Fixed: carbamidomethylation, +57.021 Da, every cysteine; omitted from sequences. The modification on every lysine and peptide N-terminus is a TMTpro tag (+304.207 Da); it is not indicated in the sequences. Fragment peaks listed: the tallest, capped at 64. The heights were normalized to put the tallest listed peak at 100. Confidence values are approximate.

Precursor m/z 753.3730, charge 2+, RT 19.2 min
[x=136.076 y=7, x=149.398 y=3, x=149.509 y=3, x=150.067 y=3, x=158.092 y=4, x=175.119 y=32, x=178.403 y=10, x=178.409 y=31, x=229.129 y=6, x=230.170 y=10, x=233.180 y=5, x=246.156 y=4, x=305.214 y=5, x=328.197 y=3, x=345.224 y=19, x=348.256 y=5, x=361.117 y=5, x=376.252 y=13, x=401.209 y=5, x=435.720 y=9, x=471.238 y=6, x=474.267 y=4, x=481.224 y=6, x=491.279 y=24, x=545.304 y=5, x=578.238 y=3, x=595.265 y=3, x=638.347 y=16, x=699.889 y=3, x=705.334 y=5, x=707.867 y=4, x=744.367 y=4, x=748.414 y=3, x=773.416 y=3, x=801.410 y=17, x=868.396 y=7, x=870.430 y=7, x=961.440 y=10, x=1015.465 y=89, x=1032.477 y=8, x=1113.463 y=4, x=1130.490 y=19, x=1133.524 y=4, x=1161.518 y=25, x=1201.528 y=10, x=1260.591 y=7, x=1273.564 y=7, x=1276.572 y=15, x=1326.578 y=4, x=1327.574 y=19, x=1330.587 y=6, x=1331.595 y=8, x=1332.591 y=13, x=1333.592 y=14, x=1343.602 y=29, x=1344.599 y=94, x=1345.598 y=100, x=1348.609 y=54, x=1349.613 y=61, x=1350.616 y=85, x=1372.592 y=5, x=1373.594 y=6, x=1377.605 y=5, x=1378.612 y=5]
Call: ADFYCAEVAR [99%]
PTMs: only the fixed ones
Error: +0.6 ppm
Cleavages seen: 9 of 9
Species: Homo sapiens
Precursor neutral mass: 1504.731 Da
Peak assignments:
- y(1), 175.119
- y(2), 246.156
- y(3), 345.224
- y(4), 474.267
- y(5), 545.304
- y(6), 705.334
- y(7), 868.396
- y(8), 1015.465
- y(9), 1130.490
- b(1), 376.252
- b(2), 491.279
- b(3), 638.347
- b(4), 801.410
- b(5), 961.440
- b(6), 1032.477
- b(7), 1161.518
- b(8), 1260.591
- y(1)-NH3, 158.092
- y(2)-NH3, 229.129
- y(3)-NH3, 328.197
- y(9)-NH3, 1113.463
- a(1), 348.256
- a(4), 773.416
- a(7), 1133.524
- precursor-H2O²⁺, 744.367
- int CAE, 361.117
- immonium Y, 136.076
- cleaved tag, 305.214

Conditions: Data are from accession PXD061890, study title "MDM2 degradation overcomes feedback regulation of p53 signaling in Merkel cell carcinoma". The sample was prepared from Homo sapiens. The peptides come from proteins digested with trypsin. Setup: Orbitrap Fusion Lumos, HCD.